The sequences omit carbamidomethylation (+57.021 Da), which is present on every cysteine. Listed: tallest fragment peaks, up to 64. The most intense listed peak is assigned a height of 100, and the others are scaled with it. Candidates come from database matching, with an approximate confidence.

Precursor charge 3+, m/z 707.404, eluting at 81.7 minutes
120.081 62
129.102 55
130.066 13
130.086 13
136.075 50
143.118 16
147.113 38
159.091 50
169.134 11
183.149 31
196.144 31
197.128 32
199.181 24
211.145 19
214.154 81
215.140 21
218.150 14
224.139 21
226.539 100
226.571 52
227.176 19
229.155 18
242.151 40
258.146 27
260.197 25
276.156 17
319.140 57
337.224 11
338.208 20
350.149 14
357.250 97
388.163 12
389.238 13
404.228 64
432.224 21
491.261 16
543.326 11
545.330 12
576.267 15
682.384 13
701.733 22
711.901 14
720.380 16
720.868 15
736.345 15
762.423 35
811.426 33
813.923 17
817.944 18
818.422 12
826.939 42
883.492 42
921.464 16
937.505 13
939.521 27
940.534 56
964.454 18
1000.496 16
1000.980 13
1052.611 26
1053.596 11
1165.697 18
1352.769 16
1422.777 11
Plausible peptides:
  QIIIETADALIKEHGVELK (prob. 99%)
Formula: C95H162N24O30
Theoretical neutral mass: 2119.1889 Da
Bonds covered: 14 of 18
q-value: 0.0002
From protein: Pyruvate, phosphate dikinase (CBS1_01605, A0ABX5QQD2)
Residues: 725-743
Species: Fervidobacterium changbaicum
Measured neutral mass: 2119.190 Da
Annotated peaks: a(2) (214.154) | y(1)-18 (129.102) | y(15)^2 (826.939) | y(16)^2 (883.492) | b(2) (242.151) | y(1) (147.113) | y(14)^2 (762.423) | y(7) (811.426) | y(8) (939.521) | y(9) (1052.611) | y(2) (260.197) | p-17^3 (701.733) | b(2)-18 (224.139) | b(3)-17 (338.208) | y(15)-18^2 (817.944) | y(10) (1165.697) | y(13)^2 (711.901) | y(1)-17 (130.086) | y(3) (389.238) | y(6) (682.384) | b(9)-18 (937.505) | y(15)-17^2 (818.422) | y(5) (545.330) | y(13) (1422.777) | b(3)-18 (337.224)

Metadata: The sample derives from Fervidobacterium changbaicum. Experimental condition: strain: CBS-1; genome: CP026721. Proteins were cut into peptides with trypsin. For these measurements the instrument was Orbitrap Exploris 480.